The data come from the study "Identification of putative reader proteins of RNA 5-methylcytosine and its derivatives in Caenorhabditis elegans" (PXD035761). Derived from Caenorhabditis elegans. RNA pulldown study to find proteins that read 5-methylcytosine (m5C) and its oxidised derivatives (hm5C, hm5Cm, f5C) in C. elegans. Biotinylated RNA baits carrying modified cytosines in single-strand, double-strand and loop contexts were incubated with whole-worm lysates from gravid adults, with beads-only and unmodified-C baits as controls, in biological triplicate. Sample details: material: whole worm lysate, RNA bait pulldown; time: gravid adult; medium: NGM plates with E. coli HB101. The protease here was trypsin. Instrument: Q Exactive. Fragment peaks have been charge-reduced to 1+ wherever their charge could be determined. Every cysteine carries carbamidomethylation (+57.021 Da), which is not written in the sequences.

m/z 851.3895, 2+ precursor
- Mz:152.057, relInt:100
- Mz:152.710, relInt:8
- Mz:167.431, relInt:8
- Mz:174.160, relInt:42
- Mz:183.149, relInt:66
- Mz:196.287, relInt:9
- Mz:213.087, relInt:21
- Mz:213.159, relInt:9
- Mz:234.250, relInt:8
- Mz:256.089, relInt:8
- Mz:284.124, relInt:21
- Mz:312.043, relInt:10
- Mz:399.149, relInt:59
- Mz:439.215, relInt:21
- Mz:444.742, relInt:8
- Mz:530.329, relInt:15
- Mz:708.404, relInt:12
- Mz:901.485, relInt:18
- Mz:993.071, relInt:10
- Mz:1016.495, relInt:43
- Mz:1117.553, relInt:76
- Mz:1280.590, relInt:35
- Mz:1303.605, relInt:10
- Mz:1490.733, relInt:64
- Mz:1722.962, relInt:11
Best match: (+26)-EGADWTDQQDLELR (0.90)
Monoisotopic mass: 1700.7642 Da | Precursor error: +0.1 ppm | Species: Caenorhabditis elegans
Ion assignments:
1117.553	y9+
399.149	b4+
1016.495	y8+
213.087	b2+
284.124	b3+
901.485	y7+
530.329	y4+
1303.605	y10+